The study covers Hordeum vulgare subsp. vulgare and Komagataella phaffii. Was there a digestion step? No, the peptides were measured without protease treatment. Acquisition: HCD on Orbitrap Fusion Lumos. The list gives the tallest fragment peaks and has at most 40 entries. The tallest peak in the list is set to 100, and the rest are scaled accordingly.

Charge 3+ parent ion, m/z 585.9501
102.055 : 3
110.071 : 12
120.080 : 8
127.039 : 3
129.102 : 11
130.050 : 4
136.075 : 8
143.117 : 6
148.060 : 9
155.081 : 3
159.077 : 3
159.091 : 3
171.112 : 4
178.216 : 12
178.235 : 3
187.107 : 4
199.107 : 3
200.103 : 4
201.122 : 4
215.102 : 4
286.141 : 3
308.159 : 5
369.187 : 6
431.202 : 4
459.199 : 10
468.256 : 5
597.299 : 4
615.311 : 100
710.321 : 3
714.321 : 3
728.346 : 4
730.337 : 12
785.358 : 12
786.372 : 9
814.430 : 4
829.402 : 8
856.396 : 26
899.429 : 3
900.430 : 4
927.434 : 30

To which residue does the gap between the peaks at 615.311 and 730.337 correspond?
Gap of 115.026 observed, consistent with residue mass 115.027 for aspartate (D).

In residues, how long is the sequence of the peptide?
17 amino acid residues.

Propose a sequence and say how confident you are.
ASYHPTAGAAVDPRDVE - 99%

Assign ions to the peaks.
m/z 102.055: imm. E
m/z 110.071: imm. H
m/z 130.050: y1-H2O
m/z 136.075: imm. Y
m/z 143.117: int. AV-CO
m/z 148.060: y1
m/z 159.077: b2
m/z 171.112: int. AV
m/z 187.107: int. VD-CO
m/z 199.107: int. PT
m/z 200.103: int. AGA
m/z 215.102: int. VD
m/z 286.141: int. AVD
m/z 308.159: y5(2+)
m/z 369.187: int. DPR
m/z 431.202: a4
m/z 459.199: b4
m/z 468.256: int. VDPR
m/z 597.299: y5-H2O
m/z 615.311: y5
m/z 710.321: b7-H2O
m/z 730.337: y6
m/z 785.358: b8
m/z 829.402: y7
m/z 856.396: b9
m/z 927.434: b10

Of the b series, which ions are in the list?
b2, b4, b8, b9 and b10.

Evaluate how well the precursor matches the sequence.
The m/z calculates to 585.9481, so the error is +3.5 ppm.